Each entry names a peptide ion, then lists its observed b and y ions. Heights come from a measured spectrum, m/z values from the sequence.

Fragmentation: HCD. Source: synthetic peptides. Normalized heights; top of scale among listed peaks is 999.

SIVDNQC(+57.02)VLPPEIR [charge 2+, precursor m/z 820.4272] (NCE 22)
175.119;30 <y1>
201.123;30 <b2>
288.203;30 <y2>
300.192;10 <b3>
514.298;30 <y4>
529.262;10 <b5>
611.351;999 <y5>
613.322;20 <y10++>
657.320;30 <b6>
720.369;50 <y12++>
724.435;140 <y6>
817.351;20 <b7>
823.504;50 <y7>
916.419;50 <b8>
983.534;80 <y8>
1029.503;200 <b9>
1111.593;30 <y9>
1126.556;10 <b10>
1225.636;20 <y10>
1340.663;40 <y11>
1439.731;20 <y12>

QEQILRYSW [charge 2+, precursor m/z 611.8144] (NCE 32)
205.097;310 <y1>
258.108;220 <b2>
292.129;200 <y2>
386.167;130 <b3>
466.253;30 <b7++>
499.251;30 <b4>
509.769;230 <b8++>
611.294;559 <y4>
724.378;999 <y5>
768.436;50 <b6>
837.462;599 <y6>
931.500;50 <b7>
965.520;689 <y7>
1018.532;70 <b8>
1094.563;120 <y8>

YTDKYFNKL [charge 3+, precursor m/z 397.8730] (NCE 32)
132.102;571 <y1>
260.197;999 <y2>
265.118;143 <b2>
374.240;714 <y3>
406.737;285 <y6++>
464.250;285 <y7++>
508.240;714 <b4>
514.774;143 <y8++>
521.308;571 <y4>
684.372;714 <y5>
812.466;285 <y6>

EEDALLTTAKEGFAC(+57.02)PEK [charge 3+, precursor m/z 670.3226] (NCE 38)
147.113;269 <y1>
259.092;77 <b2>
276.155;102 <y2>
373.208;999 <y3>
374.119;51 <b3>
445.157;26 <b4>
533.239;384 <y4>
568.774;77 <y10++>
604.276;166 <y5>
619.298;90 <y11++>
669.822;154 <y12++>
726.364;90 <y13++>
751.344;90 <y6>
782.906;38 <y14++>
808.366;423 <y7>
937.408;423 <y8>
1065.503;218 <y9>
1136.541;166 <y10>
1237.588;115 <y11>
1338.636;102 <y12>
1451.720;26 <y13>

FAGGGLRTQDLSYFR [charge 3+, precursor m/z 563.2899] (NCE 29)
175.119;20 <y1>
219.113;100 <b2>
572.283;20 <y4>
678.357;30 <y11++>
685.367;50 <y5>
706.868;70 <y12++>
735.378;999 <y13++>
770.897;380 <y14++>
800.394;10 <y6>

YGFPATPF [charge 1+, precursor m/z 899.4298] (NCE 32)
166.086;50 <y1>
221.092;120 <b2>
263.139;999 <y2>
364.187;370 <y3>
368.160;130 <b3>
465.213;70 <b4>
532.277;250 <y5>
637.298;140 <b6>

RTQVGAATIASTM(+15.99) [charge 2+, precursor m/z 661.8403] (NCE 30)
166.053;899 <y1>
267.101;739 <y2>
342.693;30 <b7++>
354.133;370 <y3>
386.215;60 <b3>
393.217;130 <b8++>
425.170;160 <y4>
449.759;60 <b9++>
485.283;130 <b4>
538.254;40 <y5>
542.305;20 <b5>
613.342;100 <b6>
639.302;20 <y6>
684.379;180 <b7>
785.426;320 <b8>
898.510;480 <b9>
969.548;999 <b10>
1056.580;390 <b11>
1157.627;230 <b12>

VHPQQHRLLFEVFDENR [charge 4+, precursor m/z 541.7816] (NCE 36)
175.119;150 <y1>
237.135;949 <b2>
289.162;320 <y2>
332.854;30 <b8+++>
340.654;90 <y5++>
370.549;30 <b9+++>
418.204;509 <y3>
442.236;30 <b7++>
462.586;30 <b11+++>
498.778;60 <b8++>
533.231;949 <y4>
555.320;160 <b9++>
628.854;150 <b10++>
680.300;999 <y5>
693.375;400 <b11++>
742.910;70 <b12++>
779.368;150 <y6>

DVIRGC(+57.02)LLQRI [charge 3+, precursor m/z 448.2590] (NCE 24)
215.103;80 <b2>
265.176;20 <y4++>
288.203;10 <y2>
351.174;20 <b6++>
407.716;10 <b7++>
416.262;160 <y3>
508.295;120 <y8++>
529.346;120 <y4>
564.837;999 <y9++>
614.371;10 <y10++>
642.430;20 <y5>
701.340;50 <b6>
814.424;40 <b7>